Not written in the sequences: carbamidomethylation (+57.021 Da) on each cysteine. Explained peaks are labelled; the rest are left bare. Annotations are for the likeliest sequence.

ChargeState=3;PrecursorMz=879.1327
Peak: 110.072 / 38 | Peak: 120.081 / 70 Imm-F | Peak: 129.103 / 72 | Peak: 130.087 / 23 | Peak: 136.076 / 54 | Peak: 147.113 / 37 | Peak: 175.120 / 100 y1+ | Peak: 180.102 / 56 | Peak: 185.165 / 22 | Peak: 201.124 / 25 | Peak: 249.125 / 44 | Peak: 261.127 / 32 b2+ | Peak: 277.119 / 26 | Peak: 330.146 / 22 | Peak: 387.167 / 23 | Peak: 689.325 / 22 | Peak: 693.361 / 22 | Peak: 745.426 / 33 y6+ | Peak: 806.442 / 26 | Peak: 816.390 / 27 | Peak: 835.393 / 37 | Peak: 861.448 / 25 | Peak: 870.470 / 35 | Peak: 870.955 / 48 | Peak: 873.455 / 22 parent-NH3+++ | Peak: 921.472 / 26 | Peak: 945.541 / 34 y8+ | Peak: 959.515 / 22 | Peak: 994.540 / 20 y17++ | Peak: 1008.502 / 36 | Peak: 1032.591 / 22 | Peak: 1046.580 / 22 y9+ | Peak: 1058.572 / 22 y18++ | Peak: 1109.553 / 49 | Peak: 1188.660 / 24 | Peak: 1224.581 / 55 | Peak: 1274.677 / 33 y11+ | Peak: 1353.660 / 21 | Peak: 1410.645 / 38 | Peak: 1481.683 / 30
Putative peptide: LM(ox)ASTQPFKDIINNTSLAELEKR
Assignment confidence: 0.90
Could also be: -
Mods: oxidation on M2 | Calculated monoisotopic mass: 2634.3687 Da | Bond coverage: 8 of 22 | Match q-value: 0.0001 | Source protein: Poly(A)-specific ribonuclease PARN (PARN, O95453) | Protein positions: 327-349 | Taxon: Homo sapiens | Order taken from the database: L1-M2, A3-T5, P7-I12, S16-L17, A18-K22

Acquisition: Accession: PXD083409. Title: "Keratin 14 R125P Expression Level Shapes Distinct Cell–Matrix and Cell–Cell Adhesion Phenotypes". Sample from Homo sapiens. Recorded for this sample: material: integrin adhesion complexes from keratinocytes; time: 72 h culture; extract: DTBP-crosslinked integrin adhesion complex isolation, in-gel trypsin digestion. Peptides were produced with trypsin as the protease. Recorded on Q Exactive HF.